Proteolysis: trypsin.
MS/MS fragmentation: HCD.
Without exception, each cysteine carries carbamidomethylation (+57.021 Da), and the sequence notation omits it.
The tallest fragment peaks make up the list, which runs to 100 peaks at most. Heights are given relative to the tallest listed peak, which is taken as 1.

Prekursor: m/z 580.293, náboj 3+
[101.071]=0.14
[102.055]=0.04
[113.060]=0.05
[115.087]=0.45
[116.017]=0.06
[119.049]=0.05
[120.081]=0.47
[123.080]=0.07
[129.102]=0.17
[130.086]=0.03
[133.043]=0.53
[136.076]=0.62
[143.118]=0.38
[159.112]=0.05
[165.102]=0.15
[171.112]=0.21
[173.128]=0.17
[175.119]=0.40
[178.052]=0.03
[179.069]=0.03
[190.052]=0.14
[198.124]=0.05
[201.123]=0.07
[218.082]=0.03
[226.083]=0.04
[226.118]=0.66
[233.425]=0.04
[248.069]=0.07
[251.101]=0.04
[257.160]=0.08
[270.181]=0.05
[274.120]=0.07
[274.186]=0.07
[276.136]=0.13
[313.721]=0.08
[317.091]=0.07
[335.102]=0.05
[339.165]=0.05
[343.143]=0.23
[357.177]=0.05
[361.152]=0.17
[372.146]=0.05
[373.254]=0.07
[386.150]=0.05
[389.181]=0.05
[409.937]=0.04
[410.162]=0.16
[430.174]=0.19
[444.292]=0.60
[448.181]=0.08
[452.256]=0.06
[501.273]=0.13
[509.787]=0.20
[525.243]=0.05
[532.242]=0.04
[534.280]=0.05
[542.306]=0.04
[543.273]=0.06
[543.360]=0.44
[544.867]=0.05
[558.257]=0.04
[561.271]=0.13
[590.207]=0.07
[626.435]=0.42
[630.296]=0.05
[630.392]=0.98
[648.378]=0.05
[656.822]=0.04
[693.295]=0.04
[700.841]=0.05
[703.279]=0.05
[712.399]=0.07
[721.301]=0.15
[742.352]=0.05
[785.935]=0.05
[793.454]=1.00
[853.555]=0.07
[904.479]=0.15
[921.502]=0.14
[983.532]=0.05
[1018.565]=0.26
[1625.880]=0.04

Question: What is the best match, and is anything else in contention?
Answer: LSCSLCPQYSVAVVR
Est. probability: 99%
Close rivals: nothing close

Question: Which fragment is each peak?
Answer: y7 = 793.454; y6 = 630.392; internal PQ = 226.118; Imm-Y = 136.076; y4 = 444.292; Imm-C(cam) = 133.043; y5 = 543.360; y1 = 175.119; internal VA-CO = 143.118; y9 = 1018.565; b3-H2O = 343.143; internal VA = 171.112; y9²⁺ = 509.787; b4-H2O = 430.174; b3 = 361.152; a2 = 173.128; b6 = 721.301; y8-NH3 = 904.479; y8 = 921.502; Imm-Q = 101.071; b5 = 561.271; y9-NH3²⁺ = 501.273; y2-NH3 = 257.160; b4 = 448.181; internal SCS-H2O = 317.091; y3 = 373.254; internal SC = 248.069; b2 = 201.123; y2 = 274.186; internal LC = 274.120; y8-H2O²⁺ = 452.256; b6-H2O = 703.279; internal PQ-CO = 198.124; internal CPQ = 386.150; internal PQY = 389.181; internal VAV = 270.181; internal SCS = 335.102; internal YS = 251.101

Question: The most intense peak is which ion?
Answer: At m/z 793.454 the ion is y7, which denotes the last 7 residues (YSVAVVR), charge 1+.

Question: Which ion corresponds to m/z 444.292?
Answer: The signal at m/z 444.292 corresponds to y4, namely the last 4 residues (AVVR), charge 1+.

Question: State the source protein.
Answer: Radial spoke head protein 6 homolog A (RSPH6A, Q9H0K4), residues 611 to 625.